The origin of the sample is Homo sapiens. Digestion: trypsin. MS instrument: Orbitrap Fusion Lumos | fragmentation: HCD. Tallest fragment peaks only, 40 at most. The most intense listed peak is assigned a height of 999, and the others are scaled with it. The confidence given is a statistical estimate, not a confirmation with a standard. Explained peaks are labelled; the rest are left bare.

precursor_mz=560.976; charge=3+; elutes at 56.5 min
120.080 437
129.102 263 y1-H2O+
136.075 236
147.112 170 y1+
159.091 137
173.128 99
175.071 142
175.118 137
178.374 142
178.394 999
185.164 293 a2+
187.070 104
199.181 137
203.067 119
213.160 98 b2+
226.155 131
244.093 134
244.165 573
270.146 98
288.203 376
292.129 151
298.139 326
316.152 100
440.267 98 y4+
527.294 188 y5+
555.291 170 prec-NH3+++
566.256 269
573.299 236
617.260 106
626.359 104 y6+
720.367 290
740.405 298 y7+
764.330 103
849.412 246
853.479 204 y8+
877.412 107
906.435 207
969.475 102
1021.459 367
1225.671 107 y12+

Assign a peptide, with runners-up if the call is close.
1. LVDQGAMLLNVSGHVK (0.99)

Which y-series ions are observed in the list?
y1, y4, y5, y6, y7, y8 and y12.

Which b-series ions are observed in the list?
b2.

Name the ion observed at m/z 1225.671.
Peak at m/z 1225.671, assigned y12+: the last 12 residues (GAMLLNVSGHVK), charge 1+.

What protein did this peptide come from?
Protein-glutamine gamma-glutamyltransferase K (TGM1, P22735), residues 659 to 674.